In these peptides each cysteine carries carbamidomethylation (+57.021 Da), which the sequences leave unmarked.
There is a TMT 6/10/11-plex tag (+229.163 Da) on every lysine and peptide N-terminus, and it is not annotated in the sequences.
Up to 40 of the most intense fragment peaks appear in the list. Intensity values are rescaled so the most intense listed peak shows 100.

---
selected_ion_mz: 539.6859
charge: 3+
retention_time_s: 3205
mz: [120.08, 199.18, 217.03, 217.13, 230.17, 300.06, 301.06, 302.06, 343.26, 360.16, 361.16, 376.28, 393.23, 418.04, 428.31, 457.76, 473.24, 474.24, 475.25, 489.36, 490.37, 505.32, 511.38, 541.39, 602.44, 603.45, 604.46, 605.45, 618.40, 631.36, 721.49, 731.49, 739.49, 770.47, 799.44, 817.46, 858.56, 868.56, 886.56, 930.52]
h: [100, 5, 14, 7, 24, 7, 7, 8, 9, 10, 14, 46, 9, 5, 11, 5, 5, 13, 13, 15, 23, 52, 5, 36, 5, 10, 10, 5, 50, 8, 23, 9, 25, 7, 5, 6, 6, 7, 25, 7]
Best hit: VVLPTFILEK
Certainty: confident
Theoretical neutral mass: 1616.0319 Da
Mass error: +2.5 ppm
Matched intensity: 62%
Annotated peaks: imm F at 120.08; y2+ at 505.32; y3+ at 618.40; y1+ at 376.28; b3+ at 541.39; b6+ at 886.56; b5+ at 739.49; tag ion at 230.17; b5-H2O+ at 721.49; b2+ at 428.31; y4+ at 731.49; a6+ at 858.56

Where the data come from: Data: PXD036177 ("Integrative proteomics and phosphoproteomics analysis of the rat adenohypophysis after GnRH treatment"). Organism: Rattus norvegicus. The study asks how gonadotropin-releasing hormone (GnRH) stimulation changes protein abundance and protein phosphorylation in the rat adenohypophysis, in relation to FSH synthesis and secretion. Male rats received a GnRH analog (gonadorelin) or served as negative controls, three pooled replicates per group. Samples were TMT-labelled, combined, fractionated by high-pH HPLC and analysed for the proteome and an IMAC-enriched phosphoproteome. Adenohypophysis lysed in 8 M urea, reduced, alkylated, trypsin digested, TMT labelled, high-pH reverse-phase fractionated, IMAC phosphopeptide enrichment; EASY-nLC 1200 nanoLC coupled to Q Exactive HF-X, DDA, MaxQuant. Conditions of this sample: material: adenohypophysis; multiplexed conditions: negative control and GnRH (gonadorelin) treated. Proteins were subjected to digestion with trypsin. Dissociation method: HCD.